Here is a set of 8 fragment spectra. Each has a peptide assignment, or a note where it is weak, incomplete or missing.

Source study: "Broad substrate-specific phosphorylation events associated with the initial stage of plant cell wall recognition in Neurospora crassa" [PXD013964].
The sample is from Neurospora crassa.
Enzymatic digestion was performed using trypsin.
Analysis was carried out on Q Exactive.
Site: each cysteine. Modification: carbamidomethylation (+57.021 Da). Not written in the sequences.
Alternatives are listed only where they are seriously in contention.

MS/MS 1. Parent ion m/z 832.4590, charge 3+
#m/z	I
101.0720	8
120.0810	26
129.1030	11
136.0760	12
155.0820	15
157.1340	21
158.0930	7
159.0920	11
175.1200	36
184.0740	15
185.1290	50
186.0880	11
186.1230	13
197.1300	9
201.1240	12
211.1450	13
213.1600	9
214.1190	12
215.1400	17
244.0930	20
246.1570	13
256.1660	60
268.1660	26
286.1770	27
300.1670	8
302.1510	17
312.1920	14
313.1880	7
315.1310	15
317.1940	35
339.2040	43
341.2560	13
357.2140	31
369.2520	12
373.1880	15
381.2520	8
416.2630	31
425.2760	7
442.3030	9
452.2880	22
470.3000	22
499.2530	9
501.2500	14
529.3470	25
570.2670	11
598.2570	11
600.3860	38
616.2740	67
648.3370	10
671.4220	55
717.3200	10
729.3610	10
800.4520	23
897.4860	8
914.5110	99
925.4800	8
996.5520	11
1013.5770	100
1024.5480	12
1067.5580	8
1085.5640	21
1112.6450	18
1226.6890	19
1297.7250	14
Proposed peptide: LAALTPGFAGADIANVVNEAALVAAR, probability 0.99
Modified residues: none
Precursor mass error: +0.3 ppm
Protein: Matrix AAA protease MAP-1 (map-1, Q7RVQ0)
Organism: Neurospora crassa
Precursor neutral mass: 2494.355 Da
What each peak is:
- 175.12: y1
- 246.16: y2
- 317.19: y3
- 416.26: y4
- 529.35: y5
- 600.39: y6
- 671.42: y7
- 914.51: y9
- 1013.58: y10
- 1112.65: y11
- 1226.69: y12
- 1297.73: y13
- 185.13: b2
- 256.17: b3
- 369.25: b4
- 470.30: b5
- 1085.56: b12
- 158.09: y1-NH3
- 300.17: y3-NH3
- 897.49: y9-NH3
- 996.55: y10-NH3
- 452.29: b5-H2O
- 1067.56: b12-H2O
- 157.13: a2
- 341.26: a4
- 442.30: a5
- 155.08: int. PG
- 186.09: int. AN
- 186.12: int. NV-CO
- 197.13: int. LT-H2O
- 213.16: int. LV
- 214.12: int. NV
- 215.14: int. LT
- 244.09: int. NE
- 268.17: int. ALT-H2O
- 286.18: int. ALT
- 302.15: int. PGF
- 312.19: int. LTP
- 313.19: int. NVV
- 315.13: int. NEA
- 357.21: int. AALT
- 373.19: int. PGFA
- 501.25: int. PGFAGA
- 120.08: Imm-F

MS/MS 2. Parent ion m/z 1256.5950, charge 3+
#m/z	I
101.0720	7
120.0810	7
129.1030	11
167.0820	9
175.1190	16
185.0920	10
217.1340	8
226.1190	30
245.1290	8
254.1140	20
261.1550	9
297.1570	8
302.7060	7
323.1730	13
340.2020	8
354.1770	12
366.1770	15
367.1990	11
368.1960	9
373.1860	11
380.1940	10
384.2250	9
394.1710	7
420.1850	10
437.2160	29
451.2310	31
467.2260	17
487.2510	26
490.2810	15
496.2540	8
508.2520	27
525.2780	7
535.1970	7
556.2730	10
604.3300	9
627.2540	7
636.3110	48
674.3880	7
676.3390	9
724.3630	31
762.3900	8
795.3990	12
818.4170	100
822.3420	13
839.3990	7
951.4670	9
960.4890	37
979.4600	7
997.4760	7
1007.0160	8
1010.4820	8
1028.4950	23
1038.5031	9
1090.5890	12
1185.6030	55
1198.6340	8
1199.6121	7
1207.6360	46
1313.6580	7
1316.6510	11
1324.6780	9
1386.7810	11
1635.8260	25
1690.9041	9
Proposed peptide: AS(ph)PQAAQPFASPPANSPFQSAPPQQPQPTGTNPFAR, probability 0.90
Modified residues: phosphorylation on S2
Precursor mass error: +2.7 ppm
Protein: ENTH domain-containing protein (NCU02586, Q7SHN2)
Organism: Neurospora crassa
Precursor neutral mass: 3766.763 Da
What each peak is:
- 175.12: y1
- 490.28: y4
- 762.39: y7
- 960.49: y9
- 1185.60: y11
- 1313.66: y12
- 1635.83: y15
- 818.42: y15^2
- 1316.65: y25^2
- 535.20: b5
- 373.19: y7-NH3^2
- 366.18: b4-H3PO4
- 437.22: b5-H3PO4
- 508.25: b6-H3PO4
- 636.31: b7-H3PO4
- 951.47: b10-H3PO4
- 1038.50: b11-H3PO4
- 167.08: int. SP-H2O
- 185.09: int. SP
- 217.13: int. PF-CO
- 226.12: int. PQ
- 245.13: int. PF
- 297.16: int. PQA
- 323.17: int. PPQ
- 354.18: int. PQQ
- 368.20: int. PQAA
- 380.19: int. PPAN
- 451.23: int. PPQQ
- 467.23: int. PPANS
- 496.25: int. PQAAQ
- 676.34: int. PPQQPQ
- 101.07: Imm-Q
- 120.08: Imm-F

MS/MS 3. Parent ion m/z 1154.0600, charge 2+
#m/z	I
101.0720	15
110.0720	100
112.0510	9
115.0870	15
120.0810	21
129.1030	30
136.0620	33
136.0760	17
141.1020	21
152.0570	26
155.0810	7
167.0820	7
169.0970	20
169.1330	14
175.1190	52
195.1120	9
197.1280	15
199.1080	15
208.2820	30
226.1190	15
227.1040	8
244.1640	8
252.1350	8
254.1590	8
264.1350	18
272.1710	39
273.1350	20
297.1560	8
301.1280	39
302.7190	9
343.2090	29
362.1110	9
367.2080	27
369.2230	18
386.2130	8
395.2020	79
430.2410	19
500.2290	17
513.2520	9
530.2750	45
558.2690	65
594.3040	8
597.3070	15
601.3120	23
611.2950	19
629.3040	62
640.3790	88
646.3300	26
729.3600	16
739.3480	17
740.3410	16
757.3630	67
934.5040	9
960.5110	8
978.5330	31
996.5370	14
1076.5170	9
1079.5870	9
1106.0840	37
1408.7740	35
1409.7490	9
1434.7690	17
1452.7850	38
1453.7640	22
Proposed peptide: TGVHYAQPYLTPATS(ph)PLSAPR, probability 0.80 or TGVHYAQPYLT(ph)PATSPLSAPR, probability 0.10 or TGVHYAQPYLTPAT(ph)SPLSAPR, probability 0.05
Positional isomers that this scan does not fully resolve.
Protein: Glycerophosphocholine phosphodiesterase Gde1 (NCU01747, Q1K5R7)
Organism: Neurospora crassa
Precursor neutral mass: 2306.105 Da
What each peak is under the best match:
- 175.12: y1
- 272.17: y2
- 343.21: y3
- 430.24: y4
- 640.38: y6
- 1076.52: y10
- 395.20: b4
- 558.27: b5
- 629.30: b6
- 757.36: b7
- 254.16: y2-H2O
- 978.53: y10-H3PO4
- 1079.59: y11-H3PO4
- 1452.79: y14-H3PO4
- 611.30: b6-H2O
- 739.35: b7-H2O
- 740.34: b7-NH3
- 367.21: a4
- 530.28: a5
- 601.31: a6
- 141.10: int. PA-CO
- 169.10: int. PA
- 199.11: int. TP
- 226.12: int. QP
- 273.14: int. HY-CO
- 297.16: int. AQP
- 301.13: int. HY
- 500.23: int. HYAQ
- 101.07: Imm-Q
- 110.07: Imm-H
- 136.08: Imm-Y

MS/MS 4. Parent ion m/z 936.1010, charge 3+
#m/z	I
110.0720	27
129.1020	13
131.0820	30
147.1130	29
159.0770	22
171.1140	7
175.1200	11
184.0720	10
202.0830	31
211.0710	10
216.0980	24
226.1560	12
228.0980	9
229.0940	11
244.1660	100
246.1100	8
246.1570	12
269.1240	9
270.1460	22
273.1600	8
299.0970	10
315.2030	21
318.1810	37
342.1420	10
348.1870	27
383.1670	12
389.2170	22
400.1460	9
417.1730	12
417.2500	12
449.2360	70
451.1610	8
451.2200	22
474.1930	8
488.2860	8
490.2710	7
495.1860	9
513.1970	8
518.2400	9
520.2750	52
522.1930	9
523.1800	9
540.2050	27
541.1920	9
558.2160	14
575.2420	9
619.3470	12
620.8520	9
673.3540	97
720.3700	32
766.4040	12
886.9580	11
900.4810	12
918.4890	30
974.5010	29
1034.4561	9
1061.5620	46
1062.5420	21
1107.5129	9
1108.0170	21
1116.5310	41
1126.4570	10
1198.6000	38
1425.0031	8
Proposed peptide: SASNNTPGNNYSSSNIHSSTLPSSSAPK, probability 0.90
Modified residues: none
Precursor mass error: +0.4 ppm
Protein: Uncharacterized protein (NCU00420, U9WH02)
Organism: Neurospora crassa
Precursor neutral mass: 2805.281 Da
What each peak is:
- 147.11: y1
- 244.17: y2
- 315.20: y3
- 673.35: y7
- 974.50: y10
- 1061.56: y11
- 1198.60: y12
- 1116.53: y22^2
- 159.08: b2
- 246.11: b3
- 474.19: b5
- 575.24: b6
- 129.10: y1-H2O
- 226.16: y2-H2O
- 1107.51: y22-H2O^2
- 1108.02: y22-NH3^2
- 228.10: b3-H2O
- 342.14: b4-H2O
- 558.22: b6-NH3
- 131.08: a2
- 184.07: int. SN-H2O
- 202.08: int. SN
- 216.10: int. NT
- 229.09: int. NN
- 269.12: int. PGN
- 383.17: int. PGNN
- 417.17: int. SNNT
- 110.07: Imm-H

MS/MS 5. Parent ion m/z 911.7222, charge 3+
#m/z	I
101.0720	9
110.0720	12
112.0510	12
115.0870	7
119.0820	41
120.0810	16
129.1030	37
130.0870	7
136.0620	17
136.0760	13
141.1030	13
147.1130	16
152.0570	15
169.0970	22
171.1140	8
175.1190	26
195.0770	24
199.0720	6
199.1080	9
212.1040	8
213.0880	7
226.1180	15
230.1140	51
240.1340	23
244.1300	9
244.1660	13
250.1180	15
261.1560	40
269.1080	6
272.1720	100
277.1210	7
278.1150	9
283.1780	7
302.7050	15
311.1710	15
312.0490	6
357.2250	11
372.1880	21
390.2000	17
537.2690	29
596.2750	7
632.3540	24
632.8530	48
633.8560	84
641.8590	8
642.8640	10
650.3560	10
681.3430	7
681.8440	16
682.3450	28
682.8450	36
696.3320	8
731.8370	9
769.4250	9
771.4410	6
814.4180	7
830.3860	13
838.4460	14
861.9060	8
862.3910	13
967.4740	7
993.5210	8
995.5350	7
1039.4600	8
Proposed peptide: TQPAAANGNVDDTTDS(ph)QESTLFENK, probability 0.60 or TQPAAANGNVDDTT(ph)DSQESTLFENK, probability 0.20 or TQPAAANGNVDDT(ph)TDSQESTLFENK, probability 0.10
Positional isomers that this scan does not fully resolve.
Protein: Uncharacterized protein (NCU02604, Q7SG16)
Organism: Neurospora crassa
Precursor neutral mass: 2732.145 Da
What each peak is under the best match:
- 147.11: y1
- 261.16: y2
- 390.20: y3
- 537.27: y4
- 650.36: y5
- 967.47: y8
- 230.11: b2
- 129.10: y1-H2O
- 130.09: y1-NH3
- 244.13: y2-NH3
- 372.19: y3-H2O
- 212.10: b2-H2O
- 213.09: b2-NH3
- 240.13: int. PAA
- 311.17: int. PAAA
- 101.07: Imm-Q
- 120.08: Imm-F

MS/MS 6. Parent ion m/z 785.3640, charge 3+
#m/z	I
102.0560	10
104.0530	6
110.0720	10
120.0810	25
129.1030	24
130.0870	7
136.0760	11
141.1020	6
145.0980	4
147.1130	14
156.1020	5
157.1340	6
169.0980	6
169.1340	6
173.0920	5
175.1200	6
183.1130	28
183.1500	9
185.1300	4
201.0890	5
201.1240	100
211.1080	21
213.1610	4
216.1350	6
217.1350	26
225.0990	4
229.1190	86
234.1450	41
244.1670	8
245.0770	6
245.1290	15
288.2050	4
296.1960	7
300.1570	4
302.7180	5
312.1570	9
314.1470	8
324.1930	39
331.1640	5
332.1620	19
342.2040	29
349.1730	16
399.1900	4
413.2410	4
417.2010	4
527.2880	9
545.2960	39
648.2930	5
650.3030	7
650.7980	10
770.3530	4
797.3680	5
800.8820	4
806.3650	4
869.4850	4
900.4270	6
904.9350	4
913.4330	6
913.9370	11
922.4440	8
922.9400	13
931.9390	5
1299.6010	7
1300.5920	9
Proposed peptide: EVLAPFSMSHTNGRTT(ph)PVDSK, probability 0.30 or EVLAPFS(ph)MSHTNGRTTPVDSK, probability 0.20 or EVLAPFSMS(ph)HTNGRTTPVDSK, probability 0.15 or EVLAPFSMSHT(ph)NGRTTPVDSK, probability 0.10 or something unlisted, probability 0.25
Positional isomers that this scan does not fully resolve.
Precursor neutral mass: 2353.070 Da
What each peak is under the best match:
- 147.11: y1
- 234.15: y2
- 349.17: y3
- 545.30: y5
- 229.12: b2
- 342.20: b3
- 413.24: b4
- 129.10: y1-H2O
- 130.09: y1-NH3
- 216.14: y2-H2O
- 331.16: y3-H2O
- 527.29: y5-H2O
- 922.44: y17-H3PO4^2
- 211.11: b2-H2O
- 324.19: b3-H2O
- 102.06: a1
- 201.12: a2
- 141.10: int. AP-CO
- 157.13: int. LA-CO
- 169.10: int. AP
- 185.13: int. LA
- 213.16: int. VL
- 217.14: int. PF-CO
- 225.10: int. SH
- 245.13: int. PF
- 312.16: int. PVD
- 332.16: int. PFS
- 399.19: int. PVDS
- 104.05: Imm-M
- 110.07: Imm-H
- 120.08: Imm-F
- 922.94: y17-H3PO4^2+i

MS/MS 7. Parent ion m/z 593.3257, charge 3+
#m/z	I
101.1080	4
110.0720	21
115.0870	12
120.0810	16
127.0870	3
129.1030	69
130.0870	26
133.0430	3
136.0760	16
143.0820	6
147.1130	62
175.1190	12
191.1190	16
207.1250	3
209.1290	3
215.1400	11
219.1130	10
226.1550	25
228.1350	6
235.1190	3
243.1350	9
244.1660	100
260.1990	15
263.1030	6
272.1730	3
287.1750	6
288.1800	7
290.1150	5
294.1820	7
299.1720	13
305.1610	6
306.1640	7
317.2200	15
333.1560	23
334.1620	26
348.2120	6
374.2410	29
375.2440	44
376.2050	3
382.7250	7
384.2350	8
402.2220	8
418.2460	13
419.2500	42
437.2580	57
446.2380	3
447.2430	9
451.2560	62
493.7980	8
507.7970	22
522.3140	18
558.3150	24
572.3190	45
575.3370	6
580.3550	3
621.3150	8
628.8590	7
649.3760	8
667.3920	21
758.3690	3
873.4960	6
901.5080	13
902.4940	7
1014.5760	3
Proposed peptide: LNRPVSPHLEIYDPK, probability 0.99
Modified residues: none
Precursor mass error: +1.7 ppm
Protein: Succinate dehydrogenase cytochrome b560 subunit (tca-11, Q7S1S2)
Organism: Neurospora crassa
Precursor neutral mass: 1776.955 Da
What each peak is:
- 147.11: y1
- 244.17: y2
- 228.14: b2
- 384.24: b3
- 580.36: b5
- 667.39: b6
- 382.73: b7^2
- 901.51: b8
- 451.26: b8^2
- 1014.58: b9
- 507.80: b9^2
- 572.32: b10^2
- 628.86: b11^2
- 129.10: y1-H2O
- 130.09: y1-NH3
- 226.16: y2-H2O
- 649.38: b6-H2O
- 207.13: int. PH-CO
- 215.14: int. LE-CO
- 235.12: int. PH
- 243.14: int. LE
- 101.11: Imm-K
- 110.07: Imm-H
- 136.08: Imm-Y

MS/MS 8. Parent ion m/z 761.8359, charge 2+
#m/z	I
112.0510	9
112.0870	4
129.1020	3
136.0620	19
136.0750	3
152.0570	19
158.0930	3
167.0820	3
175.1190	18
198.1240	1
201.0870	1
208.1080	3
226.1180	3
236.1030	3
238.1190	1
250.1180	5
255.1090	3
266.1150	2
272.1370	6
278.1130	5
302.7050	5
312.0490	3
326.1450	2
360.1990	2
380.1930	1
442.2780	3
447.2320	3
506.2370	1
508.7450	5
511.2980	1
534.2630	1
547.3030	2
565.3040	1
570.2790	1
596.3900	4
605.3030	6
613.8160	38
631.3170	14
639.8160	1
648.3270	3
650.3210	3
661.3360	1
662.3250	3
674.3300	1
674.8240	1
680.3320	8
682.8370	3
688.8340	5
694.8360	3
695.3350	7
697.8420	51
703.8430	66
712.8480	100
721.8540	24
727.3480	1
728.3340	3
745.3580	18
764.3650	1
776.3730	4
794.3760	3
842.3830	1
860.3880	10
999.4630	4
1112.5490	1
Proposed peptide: (ac)-SS(ph)PLRDNPSSANR, probability 0.98
Modified residues: acetylation on the N-terminus and phosphorylation on S2
Precursor mass error: -0.0 ppm
Protein: DNA replication licensing factor MCM2 (NCU04327, Q1K713)
Organism: Neurospora crassa
Precursor neutral mass: 1521.657 Da
What each peak is:
- 175.12: y1
- 360.20: y3
- 447.23: y4
- 534.26: y5
- 631.32: y6
- 745.36: y7
- 860.39: y8
- 508.75: y9^2
- 613.82: y11^2
- 158.09: y1-NH3
- 272.14: y2-NH3
- 727.35: y7-H2O
- 728.33: y7-NH3
- 842.38: y8-H2O
- 999.46: y9-NH3
- 1112.55: y10-NH3
- 605.30: y11-NH3^2
- 648.33: y12-H3PO4^2
- 565.30: b5-H3PO4
- 680.33: b6-H3PO4
- 794.38: b7-H3PO4
- 712.85: precursor-H3PO4^2
- 112.09: Imm-R-NH3